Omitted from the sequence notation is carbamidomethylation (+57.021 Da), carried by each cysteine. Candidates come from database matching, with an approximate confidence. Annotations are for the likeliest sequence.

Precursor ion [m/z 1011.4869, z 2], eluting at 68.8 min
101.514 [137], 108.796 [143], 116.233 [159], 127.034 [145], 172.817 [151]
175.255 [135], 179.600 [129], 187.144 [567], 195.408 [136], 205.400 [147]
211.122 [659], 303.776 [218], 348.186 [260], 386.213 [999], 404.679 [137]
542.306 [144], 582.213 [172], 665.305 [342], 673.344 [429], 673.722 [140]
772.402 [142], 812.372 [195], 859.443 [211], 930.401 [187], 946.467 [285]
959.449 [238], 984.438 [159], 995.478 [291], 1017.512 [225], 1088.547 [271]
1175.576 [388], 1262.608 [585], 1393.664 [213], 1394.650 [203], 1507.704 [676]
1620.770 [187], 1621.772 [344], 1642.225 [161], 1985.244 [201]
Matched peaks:
mz,ion
386.213,y(3)
542.306,y(5)
673.344,y(6)
772.402,y(7)
859.443,y(8)
946.467,y(9)
1017.512,y(10)
1088.547,y(11)
1175.576,y(12)
1262.608,y(13)
1393.664,y(14)
1507.704,y(15)
1620.770,y(16)
1621.772,y(16)+i
What it could be:
1. GSGSIINMSSAASSVMGVPNR (near certain, 99%)
Calculated mass: 2020.9670 Da
Intensity explained: 49%
Source protein: Dehydrogenase/reductase SDR family member 6 (LOC116290964, A0A6P8HG57)
Precursor neutral mass: 2020.959 Da
Residues whose order the peaks leave open: G1-I5, G17-V18, P19-R21

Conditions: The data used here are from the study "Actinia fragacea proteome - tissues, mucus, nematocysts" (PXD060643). The specimen is from Actinia fragacea. Conditions of this sample: material: nematocysts; extract: SDT buffer protein extract, trypsin digest. The proteins underwent trypsin digestion. Source instrument: Q Exactive HF.